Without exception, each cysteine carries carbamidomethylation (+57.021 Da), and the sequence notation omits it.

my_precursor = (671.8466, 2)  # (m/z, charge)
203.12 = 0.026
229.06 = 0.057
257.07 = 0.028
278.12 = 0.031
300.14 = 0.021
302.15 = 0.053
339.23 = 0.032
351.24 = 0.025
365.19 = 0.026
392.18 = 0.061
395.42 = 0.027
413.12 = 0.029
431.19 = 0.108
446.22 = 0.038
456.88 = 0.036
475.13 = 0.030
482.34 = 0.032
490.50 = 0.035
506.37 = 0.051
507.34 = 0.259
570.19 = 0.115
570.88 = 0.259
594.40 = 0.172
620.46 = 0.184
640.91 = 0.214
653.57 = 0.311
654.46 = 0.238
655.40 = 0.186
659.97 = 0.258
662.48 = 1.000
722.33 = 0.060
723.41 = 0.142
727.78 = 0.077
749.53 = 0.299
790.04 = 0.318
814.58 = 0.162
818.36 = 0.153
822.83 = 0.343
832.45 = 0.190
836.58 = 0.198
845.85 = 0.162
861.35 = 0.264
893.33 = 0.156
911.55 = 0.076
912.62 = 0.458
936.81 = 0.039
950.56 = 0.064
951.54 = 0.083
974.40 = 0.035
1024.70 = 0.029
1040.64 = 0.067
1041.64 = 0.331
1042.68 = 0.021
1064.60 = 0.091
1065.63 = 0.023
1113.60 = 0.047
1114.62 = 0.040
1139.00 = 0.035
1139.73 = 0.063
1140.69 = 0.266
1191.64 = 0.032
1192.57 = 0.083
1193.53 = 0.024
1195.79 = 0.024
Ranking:
* AMVEYEIDLQK(+4) (prob. 0.99)
Modifications: a SILAC label on K11; Precursor mass error: -0.1 ppm; Share of listed intensity explained: 49%; Bonds covered: 9 of 10; Protein match: Poly [ADP-ribose] polymerase 1 (PARP1, P09874); Protein positions: 685-695; Taxon: Homo sapiens; Neutral mass: 1341.679 Da
Labelled peaks: b2 = 203.12 | b3 = 302.15 | b4 = 431.19 | y7++ = 456.88 | y4 = 507.34 | y9++ = 570.88 | b5 = 594.40 | y5 = 620.46 | p-H2O++ = 662.48 | b6 = 723.41 | y6 = 749.53 | b7 = 836.58 | y7 = 912.62 | b8 = 951.54 | y8-NH3 = 1024.70 | y8 = 1041.64 | y8 isotope = 1042.68 | b9 = 1064.60 | b9 isotope = 1065.63 | y9 = 1140.69 | b10 = 1192.57 | b10 isotope = 1193.53

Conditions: This sample is of Homo sapiens origin. The sample: strain: Flp-In T-REx 293; material: cells; time: 3 h induction. The proteins were cleaved with trypsin. The spectra were recorded on LTQ Orbitrap Elite. Low-resolution MS/MS; allow 0.5 m/z on fragment masses.